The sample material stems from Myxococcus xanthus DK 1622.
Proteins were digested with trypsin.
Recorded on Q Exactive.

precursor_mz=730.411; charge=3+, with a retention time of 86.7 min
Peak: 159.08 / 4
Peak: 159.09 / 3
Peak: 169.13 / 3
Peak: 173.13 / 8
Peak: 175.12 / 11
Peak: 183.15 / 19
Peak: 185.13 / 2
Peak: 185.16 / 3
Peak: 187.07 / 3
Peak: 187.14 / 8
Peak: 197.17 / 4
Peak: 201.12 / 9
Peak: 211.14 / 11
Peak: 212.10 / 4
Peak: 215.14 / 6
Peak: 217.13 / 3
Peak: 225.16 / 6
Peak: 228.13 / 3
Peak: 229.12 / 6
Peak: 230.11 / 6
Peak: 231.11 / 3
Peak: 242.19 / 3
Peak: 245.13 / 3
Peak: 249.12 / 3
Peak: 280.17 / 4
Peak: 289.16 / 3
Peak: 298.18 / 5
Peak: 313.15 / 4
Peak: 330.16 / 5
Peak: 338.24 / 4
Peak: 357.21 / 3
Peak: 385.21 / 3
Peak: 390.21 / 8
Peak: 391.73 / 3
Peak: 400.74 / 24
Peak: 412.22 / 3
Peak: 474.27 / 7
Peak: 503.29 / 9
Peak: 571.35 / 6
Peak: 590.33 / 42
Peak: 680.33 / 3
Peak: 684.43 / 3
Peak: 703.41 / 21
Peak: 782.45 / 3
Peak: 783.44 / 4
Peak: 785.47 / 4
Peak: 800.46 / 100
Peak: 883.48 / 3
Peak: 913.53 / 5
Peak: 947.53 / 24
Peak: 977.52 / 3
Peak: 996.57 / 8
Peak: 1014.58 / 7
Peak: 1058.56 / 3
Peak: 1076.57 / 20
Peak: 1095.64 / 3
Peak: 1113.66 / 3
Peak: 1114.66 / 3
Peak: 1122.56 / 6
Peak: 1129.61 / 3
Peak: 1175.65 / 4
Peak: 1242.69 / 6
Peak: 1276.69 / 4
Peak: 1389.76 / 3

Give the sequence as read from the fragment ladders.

From precursor m/z 730.411 and charge 3+, the neutral mass comes to 2188.211 Da.

The y ladder begins at 19.018 (water plus a proton) and is read from the C-terminus:
y1 175.12: +156.10 = R
y2 289.16: +114.04 = N
y3 390.21: +101.05 = T
y4 503.29: +113.08 = L/I
y5 590.33: +87.04 = S
y6 703.41: +113.08 = L/I
y7 800.46: +97.05 = P
y8 947.53: +147.07 = F
y9 1076.57: +129.04 = E
y10 1175.65: +99.08 = V
y11 1276.69: +101.04 = T
Interval from the last y ion to the full peptide (MH+): 912.53 = an unresolved gap

b ions, from the N-terminus, starting at a proton (1.007):
b2 242.19: +241.18 = maybe K + L/I; order not shown
b3 357.21: +115.02 = D
b5 571.35: +214.14 = maybe L/I + T; order not shown
b6 684.43: +113.08 = L/I
b7 785.47: +101.04 = T
b ion 913.53: +128.06 = maybe Q, or A + G; order not shown
b ion 1014.58: +101.05 = T
b ion 1113.66: +99.08 = V
b ion 1242.69: +129.03 = E
b ion 1389.76: +147.07 = F

Putting the steps together: [241.18 Da]D[214.14 Da]LT[128.06 Da]TVEFPLSLTNR. This is not a full sequence. L is written for L/I.

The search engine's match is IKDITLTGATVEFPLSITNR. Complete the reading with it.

241.18: IK, 241.179 by calculation
214.14: IT, 214.132 by calculation
128.06: GA, 128.059 by calculation
Whole peptide: calculated 2188.210 Da, measured 2188.211.

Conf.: 99%
Peak annotations:
m/z 175.12: y1 +R
m/z 289.16: y2 +N
m/z 390.21: y3 +T
m/z 503.29: y4 +I
m/z 590.33: y5 +S
m/z 703.41: y6 +L
m/z 800.46: y7 +P
m/z 400.74: y7^2
m/z 947.53: y8 +F
m/z 474.27: y8^2
m/z 1076.57: y9 +E
m/z 1175.65: y10 +V
m/z 1276.69: y11 +T
m/z 242.19: b2 +IK
m/z 357.21: b3 +D
m/z 571.35: b5 +IT
m/z 684.43: b6 +L
m/z 785.47: b7 +T
m/z 913.53: b9 +GA
m/z 1014.58: b10 +T
m/z 1113.66: b11 +V
m/z 1242.69: b12 +E
m/z 1389.76: b13 +F
m/z 782.45: y7-H2O
m/z 783.44: y7-NH3
m/z 391.73: y7-H2O^2
m/z 1058.56: y9-H2O
m/z 225.16: b2-NH3
m/z 996.57: b10-H2O
m/z 1095.64: b11-H2O
m/z 159.08: int. TG
m/z 173.13: int. TV-CO
m/z 183.15: int. PL-CO
m/z 187.14: int. IT-CO
m/z 201.12: int. TV
m/z 211.14: int. PL
m/z 212.10: int. TGA-H2O
m/z 215.14: int. IT
m/z 217.13: int. FP-CO
m/z 229.12: int. DI
m/z 230.11: int. TGA
m/z 245.13: int. FP
m/z 280.17: int. PLS-H2O
m/z 298.18: int. PLS
m/z 330.16: int. DIT
m/z 1114.66: b11 iso1